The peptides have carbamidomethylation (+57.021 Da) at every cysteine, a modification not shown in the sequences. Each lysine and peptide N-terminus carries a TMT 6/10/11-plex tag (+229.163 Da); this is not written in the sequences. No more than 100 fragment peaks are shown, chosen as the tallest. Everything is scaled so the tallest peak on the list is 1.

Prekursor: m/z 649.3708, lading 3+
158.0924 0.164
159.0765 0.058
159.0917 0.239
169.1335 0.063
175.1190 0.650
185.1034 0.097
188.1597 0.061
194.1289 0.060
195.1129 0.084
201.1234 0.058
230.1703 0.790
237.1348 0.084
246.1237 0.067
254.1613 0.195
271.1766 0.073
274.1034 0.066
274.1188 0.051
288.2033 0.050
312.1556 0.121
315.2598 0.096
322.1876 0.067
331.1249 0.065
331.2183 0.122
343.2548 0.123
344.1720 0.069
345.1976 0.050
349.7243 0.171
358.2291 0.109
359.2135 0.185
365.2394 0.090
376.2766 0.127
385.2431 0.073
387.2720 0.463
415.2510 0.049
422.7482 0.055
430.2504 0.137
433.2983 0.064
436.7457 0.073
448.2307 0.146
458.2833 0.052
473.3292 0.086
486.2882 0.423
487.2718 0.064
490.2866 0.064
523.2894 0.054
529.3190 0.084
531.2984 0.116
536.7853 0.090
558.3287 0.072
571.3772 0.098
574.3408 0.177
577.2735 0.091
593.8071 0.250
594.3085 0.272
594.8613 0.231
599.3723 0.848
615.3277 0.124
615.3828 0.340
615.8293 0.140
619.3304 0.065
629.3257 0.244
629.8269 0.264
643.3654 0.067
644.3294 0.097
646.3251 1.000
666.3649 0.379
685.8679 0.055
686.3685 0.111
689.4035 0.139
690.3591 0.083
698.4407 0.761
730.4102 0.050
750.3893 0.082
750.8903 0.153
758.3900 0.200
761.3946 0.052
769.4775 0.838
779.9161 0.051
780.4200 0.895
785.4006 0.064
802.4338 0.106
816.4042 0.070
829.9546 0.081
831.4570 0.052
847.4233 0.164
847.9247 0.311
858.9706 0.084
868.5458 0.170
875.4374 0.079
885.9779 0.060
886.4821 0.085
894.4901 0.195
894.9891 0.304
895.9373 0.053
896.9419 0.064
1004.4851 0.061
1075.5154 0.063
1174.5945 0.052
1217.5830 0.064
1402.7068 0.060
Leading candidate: LGENDKTDLDVIR (0.99)
Monoisotopic mass: 1945.0886 Da
Mass error: +1.0 ppm
Matched intensity: 30%
Cleavages seen: 10 of 12
Protein: Protein FRA10AC1 homolog (Fra10ac1, Q5FVF1)
Species: Rattus norvegicus
Observed mass: 1945.091 Da
Residues whose order the peaks leave open: G2-E3, L9-D10
Annotated peaks: 175.1190 is y1, 288.2033 is y2, 387.2720 is y3, 615.3828 is y5, 730.4102 is y6, 831.4570 is y7, 594.8613 is y8^2, 802.4338 is y12^2, 343.2548 is b1, 529.3190 is b3, 643.3654 is b4, 758.3900 is b5, 558.3287 is b6^2, 666.3649 is b8^2, 780.4200 is b10^2, 829.9546 is b11^2, 158.0924 is y1-NH3, 271.1766 is y2-NH3, 315.2598 is a1, 574.3408 is internal DKT, 230.1703 is whole tag

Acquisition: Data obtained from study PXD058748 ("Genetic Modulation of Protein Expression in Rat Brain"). The origin of the sample is Rattus norvegicus. Recorded for this sample: material: whole brain. Proteins were cut into peptides with trypsin. Acquisition details: instrument Orbitrap Fusion, fragmentation HCD.